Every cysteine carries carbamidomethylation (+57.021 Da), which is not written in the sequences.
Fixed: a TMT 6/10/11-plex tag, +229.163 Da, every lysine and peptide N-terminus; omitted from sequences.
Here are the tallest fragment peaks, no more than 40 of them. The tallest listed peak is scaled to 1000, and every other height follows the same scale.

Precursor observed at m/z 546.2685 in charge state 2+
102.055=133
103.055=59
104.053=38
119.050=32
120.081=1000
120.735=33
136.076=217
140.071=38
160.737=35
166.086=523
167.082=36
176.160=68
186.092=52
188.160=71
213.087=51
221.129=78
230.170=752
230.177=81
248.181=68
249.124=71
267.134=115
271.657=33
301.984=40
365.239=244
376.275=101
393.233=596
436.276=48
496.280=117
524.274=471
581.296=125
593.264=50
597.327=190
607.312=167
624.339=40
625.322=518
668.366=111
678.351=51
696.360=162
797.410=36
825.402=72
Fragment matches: {"166.086": "y1 +F", "267.134": "y2 +T", "393.233": "b1 +Y", "524.274": "b2 +M", "625.322": "b3 +T", "696.360": "b4 +A", "825.402": "b5 +E", "249.124": "y2-H2O", "607.312": "b3-H2O", "678.351": "b4-H2O", "365.239": "a1", "496.280": "a2", "597.327": "a3", "668.366": "a4", "797.410": "a5", "102.055": "imm E", "104.053": "imm M", "120.081": "imm F", "136.076": "imm Y", "230.170": "intact tag"}
Candidate: YMTAETF
ID confidence: high, 99%
Mods: only the fixed ones
Intensity explained: 83%
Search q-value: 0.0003
From protein: Protein singed (sn, Q24524)
Taxon: Drosophila melanogaster
Precursor neutral mass: 1090.522 Da
Specificity: one end was not made by the enzyme

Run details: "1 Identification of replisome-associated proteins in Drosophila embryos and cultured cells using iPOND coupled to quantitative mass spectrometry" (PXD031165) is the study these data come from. Organism: Drosophila melanogaster. Experimental condition: material: whole embryos; time: 3-5 h after egg laying (post-MZT); extract: iPOND streptavidin pull-down of EdU-labelled nascent chromatin; multiplexed conditions: EdU pulse and thymidine chase replicates. Proteins were cut into peptides with trypsin. Fragmentation: HCD.